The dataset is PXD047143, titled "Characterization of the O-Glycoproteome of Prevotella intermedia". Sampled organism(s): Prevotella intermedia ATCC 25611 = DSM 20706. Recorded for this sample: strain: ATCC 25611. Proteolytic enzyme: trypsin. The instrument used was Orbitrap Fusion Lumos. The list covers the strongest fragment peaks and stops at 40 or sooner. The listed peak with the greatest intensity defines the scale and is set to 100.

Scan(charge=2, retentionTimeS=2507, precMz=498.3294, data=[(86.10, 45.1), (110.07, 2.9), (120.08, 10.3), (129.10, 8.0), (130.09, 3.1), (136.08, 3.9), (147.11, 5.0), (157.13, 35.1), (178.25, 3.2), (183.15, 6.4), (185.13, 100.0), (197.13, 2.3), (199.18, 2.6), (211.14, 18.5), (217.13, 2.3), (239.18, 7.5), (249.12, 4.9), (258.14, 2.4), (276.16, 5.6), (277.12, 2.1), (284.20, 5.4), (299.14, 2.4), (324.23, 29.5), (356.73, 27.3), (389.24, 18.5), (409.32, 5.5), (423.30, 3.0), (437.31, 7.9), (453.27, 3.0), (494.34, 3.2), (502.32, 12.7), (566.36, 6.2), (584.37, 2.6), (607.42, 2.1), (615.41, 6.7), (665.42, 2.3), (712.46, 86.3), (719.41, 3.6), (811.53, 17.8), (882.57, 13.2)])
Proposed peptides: {"IAVPLIIEK": "99%"}
Formula: C48H86N10O12
Calculated mass: 994.6427 Da
Matched intensity: 89%
Neutral mass: 994.644 Da
Cleavage: one end was not made by the enzyme
Interpreted peaks: 86.10 is imm(L/I) | 129.10 is y1-H2O | 130.09 is y1-NH3 | 147.11 is y1 | 157.13 is a2 | 183.15 is internal-PL-CO | 185.13 is b2 | 197.13 is internal-VP | 211.14 is internal-PL | 258.14 is y2-H2O | 276.16 is y2 | 284.20 is b3 | 324.23 is internal-PLI | 356.73 is y6++ | 389.24 is y3 | 423.30 is internal-VPLI | 437.31 is internal-PLII | 494.34 is b5 | 502.32 is y4 | 566.36 is internal-PLIIE | 607.42 is b6 | 615.41 is y5 | 712.46 is y6 | 811.53 is y7 | 882.57 is y8